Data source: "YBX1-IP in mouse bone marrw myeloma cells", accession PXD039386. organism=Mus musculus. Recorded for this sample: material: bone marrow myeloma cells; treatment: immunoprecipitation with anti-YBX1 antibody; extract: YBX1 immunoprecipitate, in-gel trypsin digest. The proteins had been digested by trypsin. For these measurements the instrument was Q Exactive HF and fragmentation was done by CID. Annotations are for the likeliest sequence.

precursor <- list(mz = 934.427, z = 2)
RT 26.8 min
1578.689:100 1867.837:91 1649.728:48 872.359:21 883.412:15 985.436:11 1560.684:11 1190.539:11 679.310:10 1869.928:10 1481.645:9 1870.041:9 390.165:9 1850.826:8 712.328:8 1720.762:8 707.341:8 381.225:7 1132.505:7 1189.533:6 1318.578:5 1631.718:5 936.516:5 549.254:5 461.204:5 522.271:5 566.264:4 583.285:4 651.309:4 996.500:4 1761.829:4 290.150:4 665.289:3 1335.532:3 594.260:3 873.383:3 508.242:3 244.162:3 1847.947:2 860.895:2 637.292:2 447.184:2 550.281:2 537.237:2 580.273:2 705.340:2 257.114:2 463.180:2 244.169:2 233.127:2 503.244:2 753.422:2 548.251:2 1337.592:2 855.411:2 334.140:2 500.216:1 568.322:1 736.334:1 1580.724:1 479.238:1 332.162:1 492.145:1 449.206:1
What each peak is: {"y2": 244.169, "b3": 290.150, "int. APY": 332.162, "int. EGF": 334.140, "y3": 381.225, "int. PYE": 390.165, "int. APYE": 461.204, "y5-17": 566.264, "y5": 583.285, "int. PYEGF": 594.260, "b6": 679.310, "int. PYEGFI": 707.341, "y6": 712.328, "b7": 736.334, "a8": 855.411, "y15^2": 860.895, "y7": 872.359, "b8": 883.412, "y8": 985.436, "b9": 996.500, "y9": 1132.505, "y10": 1189.533, "y11": 1318.578, "y12": 1481.645, "y13-18": 1560.684, "y13": 1578.689, "y14-18": 1631.718, "y14": 1649.728, "y15": 1720.762, "prec": 1867.837}
First choice: FAAPYEGFIC[Carbamidomethyl]ESDHPK, probability 99%
Elemental formula: C85H118N20O26S | Calculated mass: 1866.8247 Da | Backbone bonds with an ion: 13 of 15 | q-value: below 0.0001 | Species: Mus musculus | Measured neutral mass: 1866.839 Da